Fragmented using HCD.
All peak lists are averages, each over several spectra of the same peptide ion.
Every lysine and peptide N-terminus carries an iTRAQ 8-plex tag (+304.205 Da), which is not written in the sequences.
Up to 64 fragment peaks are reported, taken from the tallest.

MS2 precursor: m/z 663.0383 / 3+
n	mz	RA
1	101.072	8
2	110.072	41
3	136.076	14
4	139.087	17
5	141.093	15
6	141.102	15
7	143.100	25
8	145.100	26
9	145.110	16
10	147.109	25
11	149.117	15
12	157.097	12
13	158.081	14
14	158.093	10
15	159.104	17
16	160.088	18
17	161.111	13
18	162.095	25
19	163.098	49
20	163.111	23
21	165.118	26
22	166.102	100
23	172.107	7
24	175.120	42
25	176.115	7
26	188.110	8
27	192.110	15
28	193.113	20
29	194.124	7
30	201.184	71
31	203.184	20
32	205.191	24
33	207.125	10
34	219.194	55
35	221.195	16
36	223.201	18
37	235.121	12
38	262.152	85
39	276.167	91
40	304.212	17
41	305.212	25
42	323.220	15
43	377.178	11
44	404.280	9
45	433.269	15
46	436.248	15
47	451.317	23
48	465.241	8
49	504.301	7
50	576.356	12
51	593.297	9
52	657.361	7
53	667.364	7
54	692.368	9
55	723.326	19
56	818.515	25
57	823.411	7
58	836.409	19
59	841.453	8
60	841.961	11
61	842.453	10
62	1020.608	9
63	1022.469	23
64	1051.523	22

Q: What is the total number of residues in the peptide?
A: Number of residues: 12.

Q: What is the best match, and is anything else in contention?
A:
#1 MGDDIPHVPNKR (0.99)

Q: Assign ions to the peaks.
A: 175.120 -> y1; 110.072 -> imm(H); 818.515 -> y4; 305.212 -> tag ion; 836.409 -> b5; 723.326 -> b4; 304.212 -> y2++; 436.248 -> b1; 576.356 -> y7++; 158.093 -> y1-NH3; 657.361 -> precursor-NH3+++